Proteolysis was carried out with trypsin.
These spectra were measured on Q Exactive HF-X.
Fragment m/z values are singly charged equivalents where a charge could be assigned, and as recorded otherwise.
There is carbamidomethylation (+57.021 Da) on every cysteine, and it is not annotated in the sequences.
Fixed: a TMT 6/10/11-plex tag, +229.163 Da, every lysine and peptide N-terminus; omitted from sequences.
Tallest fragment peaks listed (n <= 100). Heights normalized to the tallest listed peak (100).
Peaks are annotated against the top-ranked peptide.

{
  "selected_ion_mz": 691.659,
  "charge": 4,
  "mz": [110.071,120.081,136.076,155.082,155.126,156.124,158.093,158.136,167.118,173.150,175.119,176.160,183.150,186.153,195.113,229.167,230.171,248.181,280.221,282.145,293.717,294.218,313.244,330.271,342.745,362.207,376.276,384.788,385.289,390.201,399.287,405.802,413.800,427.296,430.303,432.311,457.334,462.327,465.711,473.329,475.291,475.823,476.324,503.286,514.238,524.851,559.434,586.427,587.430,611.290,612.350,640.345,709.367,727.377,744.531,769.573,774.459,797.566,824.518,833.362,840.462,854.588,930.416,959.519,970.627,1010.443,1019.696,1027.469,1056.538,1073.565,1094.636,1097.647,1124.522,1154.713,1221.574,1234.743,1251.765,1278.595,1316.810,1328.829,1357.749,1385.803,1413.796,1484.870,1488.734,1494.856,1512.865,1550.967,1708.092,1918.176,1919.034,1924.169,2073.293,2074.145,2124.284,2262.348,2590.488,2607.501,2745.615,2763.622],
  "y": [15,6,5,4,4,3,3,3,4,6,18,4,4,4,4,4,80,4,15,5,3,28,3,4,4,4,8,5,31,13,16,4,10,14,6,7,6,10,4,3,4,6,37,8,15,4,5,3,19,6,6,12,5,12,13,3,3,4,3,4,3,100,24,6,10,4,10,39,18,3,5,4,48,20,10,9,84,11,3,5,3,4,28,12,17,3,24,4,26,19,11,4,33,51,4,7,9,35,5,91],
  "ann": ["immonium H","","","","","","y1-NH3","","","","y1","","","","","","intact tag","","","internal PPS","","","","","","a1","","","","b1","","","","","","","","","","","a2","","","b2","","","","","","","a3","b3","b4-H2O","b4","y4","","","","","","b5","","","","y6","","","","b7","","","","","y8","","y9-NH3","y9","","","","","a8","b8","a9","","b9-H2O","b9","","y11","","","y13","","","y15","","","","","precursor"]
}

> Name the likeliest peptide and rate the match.
CLHSLTDKVPPSPELVKR, probability 0.99

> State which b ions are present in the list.
b1, b2, b3, b4, b5, b7, b8 and b9.

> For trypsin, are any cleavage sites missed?
After K8 and K17; 2 in total.

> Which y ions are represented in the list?
y1, y4, y6, y8, y9, y11, y13 and y15.